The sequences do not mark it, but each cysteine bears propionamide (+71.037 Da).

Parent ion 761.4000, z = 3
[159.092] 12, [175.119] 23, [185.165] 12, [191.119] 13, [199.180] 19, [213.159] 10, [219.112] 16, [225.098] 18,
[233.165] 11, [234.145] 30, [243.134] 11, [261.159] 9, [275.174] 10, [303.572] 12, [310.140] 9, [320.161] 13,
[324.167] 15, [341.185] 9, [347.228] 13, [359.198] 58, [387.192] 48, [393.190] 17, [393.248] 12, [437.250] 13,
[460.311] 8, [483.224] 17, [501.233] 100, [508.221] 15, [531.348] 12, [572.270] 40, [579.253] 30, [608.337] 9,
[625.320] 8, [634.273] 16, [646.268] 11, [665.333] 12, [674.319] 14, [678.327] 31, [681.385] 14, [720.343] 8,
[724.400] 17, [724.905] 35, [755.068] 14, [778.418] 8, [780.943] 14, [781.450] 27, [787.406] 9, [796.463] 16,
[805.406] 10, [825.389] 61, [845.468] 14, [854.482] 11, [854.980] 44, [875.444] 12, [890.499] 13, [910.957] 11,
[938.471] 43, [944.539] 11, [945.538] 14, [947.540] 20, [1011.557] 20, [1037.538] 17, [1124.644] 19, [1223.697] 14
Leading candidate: FAVSAESLPETLVIFVADMSR (0.99)
Theoretical neutral mass: 2281.1664 Da
Precursor mass error: +5.1 ppm
Cleavages seen: 10 of 20
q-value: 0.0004
Protein: Dynein light intermediate chain (DYNC1LI2, A0AAA9TTF2)
Measured neutral mass: 2281.178 Da
Fragment ions:
- y7, 825.389
- y8, 938.471
- y6, 678.327
- y5, 579.253
- y1, 175.119
- y9, 1037.538
- y3, 393.190
- b2, 219.112
- y4, 508.221
- b7-H2O, 674.319
- a2, 191.119
- b8, 805.406

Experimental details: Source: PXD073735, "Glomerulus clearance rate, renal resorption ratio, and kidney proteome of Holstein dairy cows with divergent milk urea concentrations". Taxon: Bos taurus. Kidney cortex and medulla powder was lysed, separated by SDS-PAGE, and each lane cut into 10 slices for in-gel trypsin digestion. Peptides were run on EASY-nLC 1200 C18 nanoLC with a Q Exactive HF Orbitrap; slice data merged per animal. The sample: strain: German Holstein; material: kidney cortex and medulla; medium: total mixed ration, 15% crude protein. Protease used: trypsin. Mass spectrometer used: Q Exactive HF.